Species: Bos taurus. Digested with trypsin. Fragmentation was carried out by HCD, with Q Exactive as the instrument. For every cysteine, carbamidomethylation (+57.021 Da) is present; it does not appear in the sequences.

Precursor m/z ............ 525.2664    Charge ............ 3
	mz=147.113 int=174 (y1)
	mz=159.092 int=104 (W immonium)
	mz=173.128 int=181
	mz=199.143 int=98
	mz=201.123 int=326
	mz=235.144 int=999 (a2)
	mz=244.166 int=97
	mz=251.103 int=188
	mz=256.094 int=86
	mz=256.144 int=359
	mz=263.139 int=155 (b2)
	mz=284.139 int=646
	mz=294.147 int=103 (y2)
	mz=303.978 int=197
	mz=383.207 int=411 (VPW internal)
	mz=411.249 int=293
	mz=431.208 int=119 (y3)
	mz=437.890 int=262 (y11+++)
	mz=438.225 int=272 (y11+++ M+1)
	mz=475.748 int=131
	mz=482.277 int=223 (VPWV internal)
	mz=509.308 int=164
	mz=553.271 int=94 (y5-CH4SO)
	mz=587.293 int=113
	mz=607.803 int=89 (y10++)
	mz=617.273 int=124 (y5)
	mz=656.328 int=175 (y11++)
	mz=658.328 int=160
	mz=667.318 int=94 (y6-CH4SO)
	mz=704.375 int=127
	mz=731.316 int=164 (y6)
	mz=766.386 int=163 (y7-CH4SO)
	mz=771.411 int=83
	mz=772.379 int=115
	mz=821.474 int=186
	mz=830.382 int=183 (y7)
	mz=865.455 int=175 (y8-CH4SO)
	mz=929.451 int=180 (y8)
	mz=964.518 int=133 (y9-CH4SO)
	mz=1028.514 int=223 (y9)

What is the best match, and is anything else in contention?
YVPWVVVNGEHM(ox)K - near certain, 99%